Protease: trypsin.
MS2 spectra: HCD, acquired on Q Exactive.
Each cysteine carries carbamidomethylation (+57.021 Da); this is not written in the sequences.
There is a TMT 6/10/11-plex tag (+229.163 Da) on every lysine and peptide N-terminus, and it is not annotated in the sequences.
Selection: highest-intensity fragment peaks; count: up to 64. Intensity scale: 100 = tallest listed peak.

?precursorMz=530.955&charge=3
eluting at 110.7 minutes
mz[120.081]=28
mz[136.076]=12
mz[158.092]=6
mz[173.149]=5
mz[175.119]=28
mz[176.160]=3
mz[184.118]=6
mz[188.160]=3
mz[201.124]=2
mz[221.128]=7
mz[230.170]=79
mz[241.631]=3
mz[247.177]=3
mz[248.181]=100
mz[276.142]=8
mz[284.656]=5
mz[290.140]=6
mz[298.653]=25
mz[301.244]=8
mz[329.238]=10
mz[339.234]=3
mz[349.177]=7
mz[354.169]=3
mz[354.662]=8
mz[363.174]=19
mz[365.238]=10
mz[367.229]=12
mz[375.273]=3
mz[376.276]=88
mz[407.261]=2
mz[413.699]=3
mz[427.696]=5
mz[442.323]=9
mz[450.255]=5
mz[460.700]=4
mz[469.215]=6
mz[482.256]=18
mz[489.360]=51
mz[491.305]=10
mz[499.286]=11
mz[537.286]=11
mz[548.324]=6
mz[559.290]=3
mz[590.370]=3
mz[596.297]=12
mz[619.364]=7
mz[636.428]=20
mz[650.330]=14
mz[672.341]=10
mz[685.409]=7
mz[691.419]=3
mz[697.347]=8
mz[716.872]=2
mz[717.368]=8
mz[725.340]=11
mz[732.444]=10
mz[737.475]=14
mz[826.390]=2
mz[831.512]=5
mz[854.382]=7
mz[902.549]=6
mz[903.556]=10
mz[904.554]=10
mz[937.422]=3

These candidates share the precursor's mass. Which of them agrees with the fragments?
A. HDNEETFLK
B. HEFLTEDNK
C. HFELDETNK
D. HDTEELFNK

Candidate A: HDNEETFLK. For the b and y ions, the match counts are 14 for A, 3 for B, 3 for C and 5 for D.

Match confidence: 99%
Assigned peaks: 376.276 is y1 | 230.170 is cleaved tag | 489.360 is y2 | 120.081 is immonium F | 298.653 is b3^2+ | 636.428 is y3 | 363.174 is b4^2+ | 482.256 is b2 | 737.475 is y4 | 367.229 is b1 | 596.297 is b3 | 725.340 is b4 | 697.347 is a4 | 354.662 is b4-17^2+ | 854.382 is b5 | 469.215 is b6-18^2+ | 184.118 is b1^2+ | 290.140 is b3-17^2+ | 427.696 is b5^2+ | 241.631 is b2^2+ | 937.422 is b6-18 | 354.169 is b4-18^2+ | 339.234 is a1 | 826.390 is a5